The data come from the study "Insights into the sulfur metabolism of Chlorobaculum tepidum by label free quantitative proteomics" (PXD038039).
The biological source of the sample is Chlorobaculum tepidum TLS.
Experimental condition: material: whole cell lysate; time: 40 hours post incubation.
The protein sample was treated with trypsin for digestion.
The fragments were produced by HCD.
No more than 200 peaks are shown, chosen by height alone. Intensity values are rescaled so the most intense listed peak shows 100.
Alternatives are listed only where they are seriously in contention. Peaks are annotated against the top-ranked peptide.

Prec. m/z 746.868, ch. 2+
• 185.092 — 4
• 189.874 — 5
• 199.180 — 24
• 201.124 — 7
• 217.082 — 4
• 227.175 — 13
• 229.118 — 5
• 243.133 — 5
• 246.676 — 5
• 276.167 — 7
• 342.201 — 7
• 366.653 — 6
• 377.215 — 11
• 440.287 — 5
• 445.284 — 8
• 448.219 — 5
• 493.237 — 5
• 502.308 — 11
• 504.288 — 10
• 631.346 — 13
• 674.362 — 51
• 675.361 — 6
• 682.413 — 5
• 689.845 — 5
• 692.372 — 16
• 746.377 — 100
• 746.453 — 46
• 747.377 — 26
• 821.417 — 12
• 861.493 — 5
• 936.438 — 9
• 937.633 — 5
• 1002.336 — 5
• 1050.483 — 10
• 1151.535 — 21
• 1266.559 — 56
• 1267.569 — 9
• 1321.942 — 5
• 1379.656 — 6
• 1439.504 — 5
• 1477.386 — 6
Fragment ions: 276.17 y2 +TR, 377.22 y3 +T, 692.37 y5 +W(+15.99)I, 821.42 y6 +E, 936.44 y7 +D, 1050.48 y8 +N, 1151.54 y9 +T, 1266.56 y10 +D, 1379.66 y11 +L, 227.18 b2 +IL, 342.20 b3 +D, 674.36 y5-H2O, 199.18 a2, 201.12 int. LD-CO, 217.08 int. DT, 229.12 int. LD, 675.36 y5-H2O M+1, 1267.57 y10 M+1
Best hit: ILDTNDEW(+15.99)ITTR
Match probability: 75%
Alternative assignments: another sequence or form [25%]
Observed mass: 1491.721 Da